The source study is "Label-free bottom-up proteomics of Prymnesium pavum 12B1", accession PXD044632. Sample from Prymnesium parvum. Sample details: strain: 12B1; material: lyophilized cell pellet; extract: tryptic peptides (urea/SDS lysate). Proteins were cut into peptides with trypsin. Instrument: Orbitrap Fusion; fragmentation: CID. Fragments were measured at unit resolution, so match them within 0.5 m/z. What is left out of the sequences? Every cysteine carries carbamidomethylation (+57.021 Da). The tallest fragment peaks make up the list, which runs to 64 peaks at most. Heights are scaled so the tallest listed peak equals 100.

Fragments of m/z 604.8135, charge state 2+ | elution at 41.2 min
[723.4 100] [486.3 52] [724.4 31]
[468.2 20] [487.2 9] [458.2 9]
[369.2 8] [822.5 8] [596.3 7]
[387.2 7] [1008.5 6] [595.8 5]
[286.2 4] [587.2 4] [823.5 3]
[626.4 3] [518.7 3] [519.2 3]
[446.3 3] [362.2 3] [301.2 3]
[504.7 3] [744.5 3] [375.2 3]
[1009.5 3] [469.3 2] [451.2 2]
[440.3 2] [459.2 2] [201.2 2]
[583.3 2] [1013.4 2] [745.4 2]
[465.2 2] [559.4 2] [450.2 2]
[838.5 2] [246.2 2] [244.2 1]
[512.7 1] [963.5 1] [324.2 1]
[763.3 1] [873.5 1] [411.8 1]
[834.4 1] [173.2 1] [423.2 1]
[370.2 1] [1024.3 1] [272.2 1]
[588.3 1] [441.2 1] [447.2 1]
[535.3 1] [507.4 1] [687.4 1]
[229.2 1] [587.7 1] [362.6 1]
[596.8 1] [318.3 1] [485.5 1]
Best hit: SIGEVPPPEGAR
Posterior probability: 90%
Alternatives: -
Precursor error: -6.0 ppm | Matched intensity: 77% | Bonds covered: 4 of 11 | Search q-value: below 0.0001 | Species: Prymnesium parvum | Observed mass: 1207.612 Da | Residues the ladder does not order: S1-I2, G3-E4, P7-R12
Labelled peaks: {"723.4": "y7", "486.3": "b5", "724.4": "y7 M+1", "468.2": "b5-H2O", "487.2": "b5 M+1", "458.2": "a5", "369.2": "b4-H2O", "822.5": "y8", "387.2": "b4", "1008.5": "y10", "595.8": "p-H2O++", "286.2": "y3-NH3", "823.5": "y8 M+1", "626.4": "y6", "362.2": "y7++", "504.7": "y10++", "1009.5": "y10 M+1", "201.2": "b2", "370.2": "b4-H2O M+1"}